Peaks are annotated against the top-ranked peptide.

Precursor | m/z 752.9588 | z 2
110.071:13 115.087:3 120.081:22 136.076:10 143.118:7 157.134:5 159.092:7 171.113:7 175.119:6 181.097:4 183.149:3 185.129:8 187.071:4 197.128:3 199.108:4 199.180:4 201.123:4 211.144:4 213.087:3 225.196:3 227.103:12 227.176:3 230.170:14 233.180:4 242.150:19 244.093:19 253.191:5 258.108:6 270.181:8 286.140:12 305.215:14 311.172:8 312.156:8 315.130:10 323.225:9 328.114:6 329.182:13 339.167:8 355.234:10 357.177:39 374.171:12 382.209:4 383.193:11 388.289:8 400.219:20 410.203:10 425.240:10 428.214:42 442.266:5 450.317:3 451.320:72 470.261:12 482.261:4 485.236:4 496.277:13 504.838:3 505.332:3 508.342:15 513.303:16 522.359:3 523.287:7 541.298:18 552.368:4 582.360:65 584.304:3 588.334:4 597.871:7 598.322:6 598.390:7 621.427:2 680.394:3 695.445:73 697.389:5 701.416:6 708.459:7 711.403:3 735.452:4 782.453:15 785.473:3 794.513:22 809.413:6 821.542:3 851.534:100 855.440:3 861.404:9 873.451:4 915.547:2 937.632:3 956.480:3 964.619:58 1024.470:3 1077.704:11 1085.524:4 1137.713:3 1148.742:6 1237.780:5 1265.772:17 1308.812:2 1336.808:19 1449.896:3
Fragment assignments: y(1) 451.320, y(2) 582.360, y(3) 695.445, y(4) 794.513, y(5) 851.534, y(6) 964.619, y(7) 1077.704, y(8) 1148.742, b(2) 187.071, b(3) 244.093, b(4) 357.177, b(5) 428.214, b(6) 541.298, b(8) 711.403, b(4)-H2O 339.167, b(5)-H2O 410.203, b(6)-H2O 523.287, a(4) 329.182, a(5) 400.219, a(6) 513.303, int GL-CO 143.118, int LA-CO 157.134, int GL 171.113, int LA 185.129, int II-CO 199.180, int II 227.176, int GLA 242.150, int IGV 270.181, int DGL 286.140, int GLAI 355.234, intact tag 305.215
Candidates, best first:
1) ADGLAIIGVLMK(tmtpro) (near certain, 99%)
Formula: C62[13C]7H122N14[15N]2O18S | Theoretical neutral mass: 1503.9019 Da | Precursor error: +0.7 ppm | Matched intensity: 61% | Bond coverage: 10 of 11 | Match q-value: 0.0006

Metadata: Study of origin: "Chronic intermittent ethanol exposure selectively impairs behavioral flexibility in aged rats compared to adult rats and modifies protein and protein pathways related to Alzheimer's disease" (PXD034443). Sample origin: Rattus norvegicus. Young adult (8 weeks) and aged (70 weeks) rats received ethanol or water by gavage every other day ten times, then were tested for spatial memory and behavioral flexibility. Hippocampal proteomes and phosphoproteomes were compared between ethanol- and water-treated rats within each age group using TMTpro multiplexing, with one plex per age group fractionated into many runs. The peptides come from proteins digested with trypsin. The spectra were recorded on Q Exactive HF.